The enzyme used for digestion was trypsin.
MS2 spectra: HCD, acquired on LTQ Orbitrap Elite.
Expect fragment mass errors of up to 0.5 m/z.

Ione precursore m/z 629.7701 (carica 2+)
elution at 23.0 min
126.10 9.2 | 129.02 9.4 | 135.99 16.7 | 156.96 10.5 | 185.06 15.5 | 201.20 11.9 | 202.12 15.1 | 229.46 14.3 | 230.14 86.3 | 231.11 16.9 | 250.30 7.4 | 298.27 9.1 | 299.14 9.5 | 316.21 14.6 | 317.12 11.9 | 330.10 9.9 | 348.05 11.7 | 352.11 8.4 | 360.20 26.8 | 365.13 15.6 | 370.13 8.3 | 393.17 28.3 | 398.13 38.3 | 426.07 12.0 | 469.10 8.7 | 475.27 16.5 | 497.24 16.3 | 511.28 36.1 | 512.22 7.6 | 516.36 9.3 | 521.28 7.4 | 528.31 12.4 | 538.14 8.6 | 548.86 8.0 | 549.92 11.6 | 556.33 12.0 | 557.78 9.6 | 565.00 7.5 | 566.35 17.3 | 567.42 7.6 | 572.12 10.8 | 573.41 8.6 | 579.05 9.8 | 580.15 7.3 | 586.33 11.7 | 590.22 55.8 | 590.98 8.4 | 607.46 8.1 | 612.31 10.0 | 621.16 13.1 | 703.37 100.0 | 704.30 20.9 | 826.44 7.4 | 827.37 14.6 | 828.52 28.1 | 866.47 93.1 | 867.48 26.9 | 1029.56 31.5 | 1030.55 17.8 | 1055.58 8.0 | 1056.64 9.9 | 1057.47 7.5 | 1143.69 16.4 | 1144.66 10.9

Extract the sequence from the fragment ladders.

Precursor m/z = 629.7701, charge = 2+, neutral mass = 1257.526 Da.

Stepping through the y ions from the C-terminus, beginning from water plus a proton (19.018):
y? 360.20: +341.18 = a gap, not read here
y? 475.27: +115.07 = D
y? 590.22: +114.95 = D
y? 703.37: +113.15 = L/I
y? 866.47: +163.10 = Y
y? 1029.56: +163.09 = Y
y? 1143.69: +114.13 = N
Intact peptide (MH+) less the final y ion: 114.84 = D

Reading the b ions from the N-terminus, with a proton (1.007) as the start:
b2 230.14: +229.13 = a gap that fits D + N, or K/Q + T (order open)
b3 393.17: +163.03 = Y
b4 556.33: +163.16 = Y

From these steps alone: DNYYLDD[gap 341.18]. L = Leu or Ile.

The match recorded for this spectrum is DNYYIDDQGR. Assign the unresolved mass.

Gap 341.18 -> QGR (341.181)
The whole peptide comes to 1257.526 Da, against 1257.526 measured.

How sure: high
Ion assignments: 135.99: Y immonium, 202.12: a2, 230.14: b2, 360.20: y3, 365.13: a3, 393.17: b3, 475.27: y4, 528.31: a4, 538.14: b4-H2O, 556.33: b4, 590.22: y5, 703.37: y6, 704.30: y6 isotope, 866.47: y7, 867.48: y7 isotope, 1029.56: y8, 1030.55: y8 isotope, 1143.69: y9, 1144.66: y9 isotope